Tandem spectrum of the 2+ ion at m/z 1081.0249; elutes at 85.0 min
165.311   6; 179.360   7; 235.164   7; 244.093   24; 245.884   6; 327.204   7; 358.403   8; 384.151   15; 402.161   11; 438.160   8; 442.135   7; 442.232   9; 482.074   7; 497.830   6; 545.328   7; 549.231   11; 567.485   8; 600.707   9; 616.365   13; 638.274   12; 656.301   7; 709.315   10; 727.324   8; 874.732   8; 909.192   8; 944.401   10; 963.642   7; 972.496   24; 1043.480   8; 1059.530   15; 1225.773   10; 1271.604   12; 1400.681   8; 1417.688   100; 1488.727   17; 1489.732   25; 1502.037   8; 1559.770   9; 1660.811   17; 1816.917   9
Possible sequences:
#1 NEGTVTAAPNFSPSGDAAVLDK	90%
PTMs: none | Share of listed intensity explained: 56% | Bonds covered: 10 of 21 | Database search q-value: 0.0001 | Stretches of unproven order: N1-E2, G3-T4, P9-F11, P13-D16, A18-K22
Marked peaks: y5 (545.33), y6 (616.37), y10 (972.50), y11 (1059.53), y14 (1417.69), y15 (1488.73), y16 (1559.77), y17 (1660.81), b2 (244.09), b4 (402.16), b4-H2O (384.15), b8-NH3 (727.32), y15 isotope (1489.73)

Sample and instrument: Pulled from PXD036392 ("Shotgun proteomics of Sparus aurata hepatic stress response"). Source organism: Sparus aurata. Experimental condition: material: liver; trial: net handling; time: 45 days. Proteolytic enzyme: trypsin. Acquired on Q Exactive.